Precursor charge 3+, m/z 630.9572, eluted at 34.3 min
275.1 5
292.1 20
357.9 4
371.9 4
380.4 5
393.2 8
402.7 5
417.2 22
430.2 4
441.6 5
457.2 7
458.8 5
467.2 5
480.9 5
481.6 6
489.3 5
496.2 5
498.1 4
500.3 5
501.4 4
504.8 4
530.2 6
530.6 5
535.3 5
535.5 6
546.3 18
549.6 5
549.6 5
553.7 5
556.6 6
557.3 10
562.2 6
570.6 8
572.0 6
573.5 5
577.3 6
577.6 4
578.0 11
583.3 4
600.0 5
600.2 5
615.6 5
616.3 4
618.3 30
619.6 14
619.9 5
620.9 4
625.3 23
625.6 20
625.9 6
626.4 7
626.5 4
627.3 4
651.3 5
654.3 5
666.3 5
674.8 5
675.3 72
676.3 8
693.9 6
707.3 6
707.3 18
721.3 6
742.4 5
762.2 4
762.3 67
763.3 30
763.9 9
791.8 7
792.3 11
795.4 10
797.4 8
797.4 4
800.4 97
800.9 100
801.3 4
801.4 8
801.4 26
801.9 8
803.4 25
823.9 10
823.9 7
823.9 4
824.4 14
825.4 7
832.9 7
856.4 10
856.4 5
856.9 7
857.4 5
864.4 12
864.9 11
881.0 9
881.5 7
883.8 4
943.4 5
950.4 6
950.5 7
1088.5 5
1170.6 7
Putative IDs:
#1 YQWDKGYFQEEIER (secure, 99%)
Modifications: none
Calculated monoisotopic mass: 1889.8584 Da
Error: -4.6 ppm
Bond coverage: 10 of 13
Observed mass: 1889.850 Da
Stretches of unproven order: D4-K5, I12-R14
Assigned peaks:
mz,ion
275.1,b2-NH3
292.1,b2
417.2,y3
546.3,y4
557.3,y8++
625.3,parent-H2O+++
675.3,y5
676.3,y5 iso1
707.3,y11++
721.3,b5
800.9,y12++
803.4,y6
864.4,y13++
950.5,y7
1088.5,b8
1170.6,y9

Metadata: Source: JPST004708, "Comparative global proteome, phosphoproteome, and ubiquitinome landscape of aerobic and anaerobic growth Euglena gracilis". organism=Euglena gracilis. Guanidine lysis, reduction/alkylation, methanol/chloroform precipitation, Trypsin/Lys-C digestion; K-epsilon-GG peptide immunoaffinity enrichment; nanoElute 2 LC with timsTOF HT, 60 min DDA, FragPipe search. Conditions of this sample: strain: NIES-48; material: cells; treatment: aerobic; medium: nitrogen-free modified Cramer-Myers medium pH 3.5; extract: K-epsilon-GG ubiquitin remnant peptide enrichment; method: timsTOF HT, 60 min gradient, DDA. The enzyme used for digestion was trypsin. Fragment masses are of low resolution, good to about 0.5 m/z.